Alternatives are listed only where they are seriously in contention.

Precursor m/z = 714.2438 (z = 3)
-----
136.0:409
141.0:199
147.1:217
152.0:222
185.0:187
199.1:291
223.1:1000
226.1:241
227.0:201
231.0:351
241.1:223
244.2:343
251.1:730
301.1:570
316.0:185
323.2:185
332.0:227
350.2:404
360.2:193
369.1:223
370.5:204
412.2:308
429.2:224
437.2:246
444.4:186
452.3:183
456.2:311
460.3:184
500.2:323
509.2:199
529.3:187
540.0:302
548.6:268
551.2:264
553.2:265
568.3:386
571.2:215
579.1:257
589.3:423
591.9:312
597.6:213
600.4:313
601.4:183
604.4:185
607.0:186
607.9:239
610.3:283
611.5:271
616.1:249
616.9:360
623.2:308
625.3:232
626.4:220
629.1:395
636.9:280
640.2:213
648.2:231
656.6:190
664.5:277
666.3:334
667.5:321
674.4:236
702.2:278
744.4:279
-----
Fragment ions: 223.1 -> a2+; 251.1 -> b2+; 301.1 -> y3+; 350.2 -> b3+; 244.2 -> y2+; 666.3 -> b6+; 500.2 -> y5+; 744.4 -> y7+; 551.2 -> b5+; 437.2 -> b4+; 226.1 -> y2-H2O+; 429.2 -> y4+; 147.1 -> y1+; 571.2 -> y10++; 509.2 -> b9-H3PO4++
Peptide candidates:
- HIVSNDS[+79.9663]S[+79.9663]DS[+79.9663]DDEAQGPK | 95%
Mods: phosphorylation on S7, phosphorylation on S8 and phosphorylation on S10 | Formula: C75H120N23O44P3 | Theoretical neutral mass: 2139.7072 Da | Mass error: +1.1 ppm | Cleavages seen: 12 of 17 | Source protein: Cytosolic phospholipase A2 (Pla2g4a, P47713) | Residues: 428-445

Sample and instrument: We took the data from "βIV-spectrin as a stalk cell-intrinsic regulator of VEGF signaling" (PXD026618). The sample was taken from Mus musculus. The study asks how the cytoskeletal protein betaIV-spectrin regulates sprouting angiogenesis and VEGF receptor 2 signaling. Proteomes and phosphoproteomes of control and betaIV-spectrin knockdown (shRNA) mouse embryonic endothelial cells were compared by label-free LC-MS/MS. Sample conditions: material: endothelial cells; extract: phosphopeptide enrichment, TiO2. The mass spectrometer used for acquisition was Orbitrap Fusion Lumos. MS2 resolution: low (0.5 m/z tolerance).